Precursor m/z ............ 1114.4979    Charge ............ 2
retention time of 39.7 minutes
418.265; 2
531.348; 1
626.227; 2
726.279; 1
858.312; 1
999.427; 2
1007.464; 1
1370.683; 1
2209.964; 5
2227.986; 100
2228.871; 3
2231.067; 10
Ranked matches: {"VDHC(cam)NTMSYQSGDTTILASK": "90%"}
PTMs: carbamidomethylation on C4
Formula: C91H146N26O35S2
Theoretical neutral mass: 2226.9885 Da
Precursor error: -3.3 ppm
Backbone bonds with an ion: 5 of 19
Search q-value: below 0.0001
Protein: Retinoic acid receptor responder protein 2 (LOC106590176, A0A1S3Q8W9)
Order not shown by the fragments: V1-D2, H3-N5, T6-M7, S8-T15, L17-K20
Matched peaks: 418.265: y4, 531.348: y5, 626.227: b5, 858.312: b7, 1007.464: y18²⁺, 1370.683: y13, 2227.986: prec

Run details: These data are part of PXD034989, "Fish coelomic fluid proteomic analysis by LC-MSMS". enzyme=trypsin. Which instrument? timsTOF Pro.